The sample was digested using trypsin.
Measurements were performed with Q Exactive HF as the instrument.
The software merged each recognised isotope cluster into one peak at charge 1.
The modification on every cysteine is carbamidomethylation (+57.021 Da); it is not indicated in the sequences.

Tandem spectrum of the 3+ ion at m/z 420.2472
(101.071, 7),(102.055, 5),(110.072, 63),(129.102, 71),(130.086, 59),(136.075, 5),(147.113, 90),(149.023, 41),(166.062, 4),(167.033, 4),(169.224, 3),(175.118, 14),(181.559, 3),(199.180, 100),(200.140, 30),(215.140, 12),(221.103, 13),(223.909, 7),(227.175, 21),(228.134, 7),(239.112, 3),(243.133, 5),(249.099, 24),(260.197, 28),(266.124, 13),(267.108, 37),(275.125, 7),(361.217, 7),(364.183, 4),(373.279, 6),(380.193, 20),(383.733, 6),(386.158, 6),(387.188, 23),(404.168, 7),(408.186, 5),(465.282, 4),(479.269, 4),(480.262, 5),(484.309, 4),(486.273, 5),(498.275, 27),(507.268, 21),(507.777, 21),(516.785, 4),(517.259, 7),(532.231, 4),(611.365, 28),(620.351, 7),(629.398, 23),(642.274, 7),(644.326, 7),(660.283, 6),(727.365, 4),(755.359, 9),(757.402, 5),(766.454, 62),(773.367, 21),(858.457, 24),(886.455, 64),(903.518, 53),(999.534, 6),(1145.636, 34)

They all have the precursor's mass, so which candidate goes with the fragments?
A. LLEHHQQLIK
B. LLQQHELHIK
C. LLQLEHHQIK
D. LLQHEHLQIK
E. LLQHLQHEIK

Option A, LLEHHQQLIK.

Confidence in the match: 0.99
Fragment ions:
a_2	199.180
y_1	147.113
y_1-H2O	129.102
b_7	886.455
imm(H)	110.072
y_6	766.454
y_1-NH3	130.086
y_7	903.518
int EH	267.108
y_9	1145.636
y_2	260.197
int EH-H2O	249.099
a_7	858.457
y_5	629.398
b_2	227.175
int HQQL	507.268
y_8-H2O^2	507.777
int LEH	380.193
int HQ	266.124
int LE-CO	215.140
imm(Q)	101.071
int HH	275.125
int EHH	404.168
int EHH-H2O	386.158
y_6^2	383.733
y_3	373.279
b_8	999.534
int LE	243.133
imm(E)	102.055
int EHHQ	532.231
y_8^2	516.785
y_4-NH3	484.309
int EH-CO	239.112